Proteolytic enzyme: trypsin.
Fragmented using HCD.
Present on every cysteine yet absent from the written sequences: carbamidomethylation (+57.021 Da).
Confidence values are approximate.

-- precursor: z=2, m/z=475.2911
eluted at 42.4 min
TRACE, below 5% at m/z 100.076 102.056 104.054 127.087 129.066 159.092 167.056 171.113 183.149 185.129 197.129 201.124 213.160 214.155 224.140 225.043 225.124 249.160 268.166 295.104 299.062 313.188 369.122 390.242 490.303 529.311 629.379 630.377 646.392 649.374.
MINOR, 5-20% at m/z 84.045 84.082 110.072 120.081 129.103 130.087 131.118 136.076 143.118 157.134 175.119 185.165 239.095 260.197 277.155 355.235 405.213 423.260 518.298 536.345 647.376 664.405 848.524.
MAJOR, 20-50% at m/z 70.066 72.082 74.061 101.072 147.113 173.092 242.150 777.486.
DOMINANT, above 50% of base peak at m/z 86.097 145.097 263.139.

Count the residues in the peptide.
Residue count: 8.

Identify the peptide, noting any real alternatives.
TALQLYLK
Posterior probability: 99%

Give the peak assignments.
- y1, 147.113
- y2, 260.197
- y3, 423.260
- y4, 536.345
- y5, 664.405
- y6, 777.486
- y7, 848.524
- b2, 173.092
- y1-18, 129.103
- y1-17, 130.087
- y5-17, 647.376
- b3-18, 268.166
- a1, 74.061
- a2, 145.097
- AL-28 internal, 157.134
- AL internal, 185.129
- LQ-28 internal, 214.155
- LQ internal, 242.150
- LY-28 internal, 249.160
- LY internal, 277.155
- ALQ internal, 313.188
- LQL internal, 355.235
- LYL internal, 390.242
- QLY internal, 405.213
- LQLY internal, 518.298
- imm. Q-17, 84.045
- imm. K-17, 84.082
- imm. L/I, 86.097
- imm. Q, 101.072
- imm. Y, 136.076